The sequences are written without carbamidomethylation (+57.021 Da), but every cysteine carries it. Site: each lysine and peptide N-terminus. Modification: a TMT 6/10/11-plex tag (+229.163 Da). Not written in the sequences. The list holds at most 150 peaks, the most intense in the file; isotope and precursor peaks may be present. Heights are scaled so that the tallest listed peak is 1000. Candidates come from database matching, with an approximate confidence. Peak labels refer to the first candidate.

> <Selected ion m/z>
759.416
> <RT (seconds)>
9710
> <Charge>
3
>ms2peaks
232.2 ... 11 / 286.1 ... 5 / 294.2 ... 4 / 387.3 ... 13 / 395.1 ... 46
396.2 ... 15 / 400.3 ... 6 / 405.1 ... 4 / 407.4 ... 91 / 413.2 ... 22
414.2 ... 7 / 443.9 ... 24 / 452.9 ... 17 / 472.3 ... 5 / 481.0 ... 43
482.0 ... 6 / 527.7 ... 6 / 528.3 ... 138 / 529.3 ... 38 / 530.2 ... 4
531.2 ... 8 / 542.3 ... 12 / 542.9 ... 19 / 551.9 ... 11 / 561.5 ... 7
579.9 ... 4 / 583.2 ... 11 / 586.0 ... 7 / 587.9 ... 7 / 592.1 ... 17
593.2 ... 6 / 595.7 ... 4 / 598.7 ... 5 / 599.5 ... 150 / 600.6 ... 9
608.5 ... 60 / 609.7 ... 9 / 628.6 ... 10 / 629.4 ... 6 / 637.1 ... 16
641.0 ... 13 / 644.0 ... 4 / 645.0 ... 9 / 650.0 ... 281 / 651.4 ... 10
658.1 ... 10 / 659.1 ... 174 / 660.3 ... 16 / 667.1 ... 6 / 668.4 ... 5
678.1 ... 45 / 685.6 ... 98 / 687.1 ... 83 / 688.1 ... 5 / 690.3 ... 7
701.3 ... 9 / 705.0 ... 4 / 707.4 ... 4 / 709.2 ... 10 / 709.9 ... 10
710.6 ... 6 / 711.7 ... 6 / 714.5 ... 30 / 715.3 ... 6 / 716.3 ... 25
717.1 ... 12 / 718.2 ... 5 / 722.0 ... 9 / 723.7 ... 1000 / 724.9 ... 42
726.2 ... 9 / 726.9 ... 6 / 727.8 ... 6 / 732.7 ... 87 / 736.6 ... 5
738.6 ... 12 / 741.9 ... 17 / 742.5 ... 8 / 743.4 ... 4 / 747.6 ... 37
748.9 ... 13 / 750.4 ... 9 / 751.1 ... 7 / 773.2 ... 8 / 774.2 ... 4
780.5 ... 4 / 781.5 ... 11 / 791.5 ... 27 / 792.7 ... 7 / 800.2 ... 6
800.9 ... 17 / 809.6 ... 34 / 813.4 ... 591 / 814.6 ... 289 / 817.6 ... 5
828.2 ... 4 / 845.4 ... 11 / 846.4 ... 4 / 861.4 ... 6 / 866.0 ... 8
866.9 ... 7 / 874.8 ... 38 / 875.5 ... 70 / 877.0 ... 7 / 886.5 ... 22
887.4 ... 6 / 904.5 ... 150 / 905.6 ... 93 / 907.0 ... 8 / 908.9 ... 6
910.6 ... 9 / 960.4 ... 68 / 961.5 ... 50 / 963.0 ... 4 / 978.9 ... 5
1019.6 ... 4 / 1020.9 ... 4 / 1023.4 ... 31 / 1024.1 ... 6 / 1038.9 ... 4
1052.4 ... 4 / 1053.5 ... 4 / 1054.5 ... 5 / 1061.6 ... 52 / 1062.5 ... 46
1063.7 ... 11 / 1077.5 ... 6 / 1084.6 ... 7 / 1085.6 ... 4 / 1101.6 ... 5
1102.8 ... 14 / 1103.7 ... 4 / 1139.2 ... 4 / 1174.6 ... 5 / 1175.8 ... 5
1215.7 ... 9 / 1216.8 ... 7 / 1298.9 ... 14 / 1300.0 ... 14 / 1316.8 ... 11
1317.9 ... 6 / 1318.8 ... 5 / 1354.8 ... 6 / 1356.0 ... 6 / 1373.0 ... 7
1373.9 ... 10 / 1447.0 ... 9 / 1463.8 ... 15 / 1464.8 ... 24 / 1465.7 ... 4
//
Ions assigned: y8^2+ (407.4), y4-H2O (413.2), y4-H2O 13C (414.2), y9^2+ (481.0), y5 (528.3), y5 13C (529.3), b9-H2O^2+ (599.5), b9^2+ (608.5), b10-H2O^2+ (650.0), b10^2+ (659.1), y13-H2O^2+ (678.1), y13^2+ (687.1), y7 (716.3), y7 13C (717.1), b11-H2O^2+ (723.7), b11^2+ (732.7), b5 (791.5), b13^2+ (809.6), y8 (813.4), y8 13C (814.6), b6-H2O (886.5), b6-H2O 13C (887.4), b6 (904.5), b6 13C (905.6), y9 (960.4), y9 13C (961.5), y10 (1061.6)
Matches:
1. ELFATLPTLTFPGMPQAGR (0.99)
Molecular formula: C102[13C]4H167N24[15N]O28S
Calculated mass: 2275.2238 Da
Intensity explained: 73%
Backbone bonds with an ion: 8 of 18
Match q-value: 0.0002
Source protein: Uncharacterized protein (PAPYR_7248, A0ABQ8UJ65)
Residues: 142-160
Taxon: Paratrimastix pyriformis

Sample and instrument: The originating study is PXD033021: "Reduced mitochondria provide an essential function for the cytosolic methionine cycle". Organism(s): Paratrimastix pyriformis. Sample conditions: material: cells; tmt channels: differential centrifugation subcellular fractions (LOPIT). The proteins were cleaved with trypsin. Mass spectrometer: Orbitrap Fusion. Fragmentation method: CID. Fragment masses are of low resolution, good to about 0.5 m/z.